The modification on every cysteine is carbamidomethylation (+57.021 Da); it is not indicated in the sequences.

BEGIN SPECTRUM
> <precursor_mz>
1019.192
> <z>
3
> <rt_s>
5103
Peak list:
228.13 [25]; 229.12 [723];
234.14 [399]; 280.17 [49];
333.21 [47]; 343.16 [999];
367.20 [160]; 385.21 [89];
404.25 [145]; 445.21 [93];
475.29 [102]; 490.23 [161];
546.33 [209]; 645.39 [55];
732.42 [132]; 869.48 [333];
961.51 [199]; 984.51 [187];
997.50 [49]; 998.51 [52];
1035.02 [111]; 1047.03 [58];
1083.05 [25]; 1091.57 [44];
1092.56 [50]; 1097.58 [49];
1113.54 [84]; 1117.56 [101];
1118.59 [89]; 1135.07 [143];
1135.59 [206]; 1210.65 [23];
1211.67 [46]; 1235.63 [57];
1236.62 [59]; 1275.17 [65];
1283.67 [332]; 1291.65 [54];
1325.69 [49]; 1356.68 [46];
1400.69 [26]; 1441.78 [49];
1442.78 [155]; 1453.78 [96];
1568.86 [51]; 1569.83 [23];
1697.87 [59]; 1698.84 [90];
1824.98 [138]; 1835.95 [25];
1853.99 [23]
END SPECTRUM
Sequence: DLNFPSISLSENGLDKDLIDHSVAAAVSK (confidence 0.99)
Modifications: none
Formula: C133H215N35O47
Calculated monoisotopic mass: 3054.5510 Da
Share of listed intensity explained: 62%
Bonds covered: 17 of 28
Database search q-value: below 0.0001
Precursor neutral mass: 3054.554 Da
Residues whose order the peaks leave open: D1-L2, P5-I7, S10-D15, D17-L18, V27-K29
Peak annotations: 228.13 is int(LN), 229.12 is b2, 333.21 is y3, 343.16 is b3, 385.21 is int(PSIS), 404.25 is y4, 475.29 is y5, 490.23 is b4, 546.33 is y6, 645.39 is y7, 732.42 is y8, 869.48 is y9, 984.51 is y10, 1035.02 is y20^2, 1083.05 is y21-NH3^2, 1091.57 is y21^2, 1097.58 is y11, 1135.07 is y22^2, 1275.17 is y25-NH3^2, 1283.67 is y25^2, 1325.69 is y13, 1453.78 is y14, 1835.95 is y18-NH3

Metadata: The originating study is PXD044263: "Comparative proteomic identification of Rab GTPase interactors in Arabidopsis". Derived from Arabidopsis thaliana. Sample details: strain: Col-0; material: roots; treatment: naphthyl acetic acid; dose: 5 µM; time: 3 days after treatment (17 days growth); medium: 0.3x Murashige and Skoog, 1% sucrose, liquid; extract: anti-GFP co-immunoprecipitation of crosslinked microsomes. Digest: trypsin. Spectrometer: Q Exactive.